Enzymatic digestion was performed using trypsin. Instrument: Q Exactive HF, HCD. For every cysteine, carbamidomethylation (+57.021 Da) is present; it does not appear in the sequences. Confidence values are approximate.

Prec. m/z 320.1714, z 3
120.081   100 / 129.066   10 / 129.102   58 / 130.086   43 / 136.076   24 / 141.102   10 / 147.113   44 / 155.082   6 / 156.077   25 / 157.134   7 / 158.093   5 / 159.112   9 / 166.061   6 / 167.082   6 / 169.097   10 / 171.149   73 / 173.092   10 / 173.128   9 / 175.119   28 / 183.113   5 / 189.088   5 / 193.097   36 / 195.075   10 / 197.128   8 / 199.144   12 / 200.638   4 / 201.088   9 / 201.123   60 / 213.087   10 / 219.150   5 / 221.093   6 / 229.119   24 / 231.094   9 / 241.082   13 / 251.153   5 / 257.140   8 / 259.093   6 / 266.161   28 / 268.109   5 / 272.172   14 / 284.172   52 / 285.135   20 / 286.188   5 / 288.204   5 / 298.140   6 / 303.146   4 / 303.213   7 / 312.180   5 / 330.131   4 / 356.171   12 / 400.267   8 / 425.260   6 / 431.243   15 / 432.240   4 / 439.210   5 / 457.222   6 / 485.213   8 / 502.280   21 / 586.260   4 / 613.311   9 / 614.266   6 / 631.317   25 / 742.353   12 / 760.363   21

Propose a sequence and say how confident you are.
{"VVEEAFHK": "99%"}

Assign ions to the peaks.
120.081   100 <imm(F)> / 129.066   10 <?> / 129.102   58 <y(1)-18> / 130.086   43 <y(1)-17> / 136.076   24 <?> / 141.102   10 <?> / 147.113   44 <y(1)> / 155.082   6 <?> / 156.077   25 <?> / 157.134   7 <?> / 158.093   5 <?> / 159.112   9 <?> / 166.061   6 <?> / 167.082   6 <?> / 169.097   10 <?> / 171.149   73 <a(2)> / 173.092   10 <internal-EA-28> / 173.128   9 <?> / 175.119   28 <?> / 183.113   5 <?> / 189.088   5 <?> / 193.097   36 <?> / 195.075   10 <?> / 197.128   8 <?> / 199.144   12 <b(2)> / 200.638   4 <?> / 201.088   9 <internal-EA> / 201.123   60 <internal-VE-28> / 213.087   10 <?> / 219.150   5 <?> / 221.093   6 <?> / 229.119   24 <internal-VE> / 231.094   9 <?> / 241.082   13 <internal-EE-18> / 251.153   5 <?> / 257.140   8 <internal-FH-28> / 259.093   6 <internal-EE> / 266.161   28 <y(2)-18> / 268.109   5 <?> / 272.172   14 <?> / 284.172   52 <y(2)> / 285.135   20 <internal-FH> / 286.188   5 <?> / 288.204   5 <?> / 298.140   6 <?> / 303.146   4 <?> / 303.213   7 <?> / 312.180   5 <?> / 330.131   4 <internal-EEA> / 356.171   12 <internal-AFH> / 400.267   8 <?> / 425.260   6 <?> / 431.243   15 <y(3)> / 432.240   4 <?> / 439.210   5 <b(4)-18> / 457.222   6 <b(4)> / 485.213   8 <internal-EAFH> / 502.280   21 <y(4)> / 586.260   4 <?> / 613.311   9 <y(5)-18> / 614.266   6 <?> / 631.317   25 <y(5)> / 742.353   12 <y(6)-18> / 760.363   21 <y(6)>

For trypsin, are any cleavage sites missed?
Count: 0.

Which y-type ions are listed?
y1, y2, y3, y4, y5 and y6.